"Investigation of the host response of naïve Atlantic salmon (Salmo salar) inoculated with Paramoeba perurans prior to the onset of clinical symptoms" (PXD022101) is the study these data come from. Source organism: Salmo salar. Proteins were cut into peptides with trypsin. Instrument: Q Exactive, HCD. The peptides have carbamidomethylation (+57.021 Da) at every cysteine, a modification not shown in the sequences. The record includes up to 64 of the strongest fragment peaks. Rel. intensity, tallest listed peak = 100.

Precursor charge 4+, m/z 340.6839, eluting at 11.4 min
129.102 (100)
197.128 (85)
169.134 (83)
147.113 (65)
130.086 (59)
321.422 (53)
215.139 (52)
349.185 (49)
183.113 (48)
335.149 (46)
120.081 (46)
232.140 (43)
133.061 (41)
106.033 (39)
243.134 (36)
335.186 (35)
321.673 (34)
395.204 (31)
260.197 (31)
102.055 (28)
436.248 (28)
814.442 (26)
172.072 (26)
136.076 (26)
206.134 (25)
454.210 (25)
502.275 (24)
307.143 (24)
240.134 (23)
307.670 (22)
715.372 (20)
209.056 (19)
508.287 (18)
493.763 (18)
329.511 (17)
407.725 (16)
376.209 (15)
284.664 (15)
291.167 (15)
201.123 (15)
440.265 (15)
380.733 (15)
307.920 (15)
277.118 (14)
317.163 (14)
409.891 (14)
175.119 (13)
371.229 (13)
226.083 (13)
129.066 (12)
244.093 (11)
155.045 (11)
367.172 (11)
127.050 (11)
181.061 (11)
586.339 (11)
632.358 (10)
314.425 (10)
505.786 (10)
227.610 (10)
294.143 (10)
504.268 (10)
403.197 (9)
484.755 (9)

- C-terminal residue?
  It is lysine (K).

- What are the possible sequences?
  DQLNEKKDELK (99%)

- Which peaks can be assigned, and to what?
  129.102 -> y(1)-H2O, 147.113 -> y(1), 130.086 -> y(1)-NH3, 335.186 -> y(8)^3, 260.197 -> y(2), 102.055 -> E immonium, 436.248 -> y(7)-H2O^2, 502.275 -> y(8)^2, 493.763 -> y(8)-NH3^2, 380.733 -> y(6)^2, 371.229 -> y(3)-H2O, 226.083 -> b(2)-H2O, 244.093 -> b(2), 632.358 -> y(5), 504.268 -> y(4)

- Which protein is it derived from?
  Leucine-rich repeat-containing protein DDB_G0290503 isoform X1 (LOC106569441, A0ABM3CUI0), residues 949 to 959.

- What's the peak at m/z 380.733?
  What appears at m/z 380.733 is y(6)^2, namely the last 6 residues (KKDELK), charge 2+.